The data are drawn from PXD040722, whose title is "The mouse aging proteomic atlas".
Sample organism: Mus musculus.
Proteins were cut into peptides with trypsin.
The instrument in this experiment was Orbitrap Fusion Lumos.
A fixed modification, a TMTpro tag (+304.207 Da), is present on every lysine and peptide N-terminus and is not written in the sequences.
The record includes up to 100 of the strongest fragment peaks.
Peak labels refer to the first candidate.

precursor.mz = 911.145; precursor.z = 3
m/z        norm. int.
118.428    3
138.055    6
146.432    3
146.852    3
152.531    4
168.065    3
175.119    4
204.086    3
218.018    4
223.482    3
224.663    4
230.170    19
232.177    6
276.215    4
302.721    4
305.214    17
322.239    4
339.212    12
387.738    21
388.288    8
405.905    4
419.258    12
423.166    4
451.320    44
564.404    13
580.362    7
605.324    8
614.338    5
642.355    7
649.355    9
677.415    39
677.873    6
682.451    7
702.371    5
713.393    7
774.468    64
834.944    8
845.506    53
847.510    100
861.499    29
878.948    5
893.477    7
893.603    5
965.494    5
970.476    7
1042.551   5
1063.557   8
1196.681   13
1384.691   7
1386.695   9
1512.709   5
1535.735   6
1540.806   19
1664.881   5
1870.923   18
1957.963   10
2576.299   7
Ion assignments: y4+ 774.468; y1+ 451.320; y3+ 677.415; y5+ 861.499; y4++ 387.738; b9+ 1540.806; b12+ 1870.923; tag ion 305.214; b5+ 1196.681; y3++ 339.212; b1+ 419.258; b13+ 1957.963; b3+ 649.355; y7+ 1063.557; b10++ 834.944; b13-H2O++ 970.476; b8++ 713.393; y2+ 580.362; b6++ 642.355; b7++ 677.873; y12+ 1535.735
Match: NTEKDSAADQSDSPPEK, probability 99%
Calculated mass: 2730.4130 Da | Cleavages seen: 13 of 16 | Organism: Mus musculus | Observed mass: 2730.413 Da | Order not shown by the fragments: T2-E3, K4-D5, S11-D12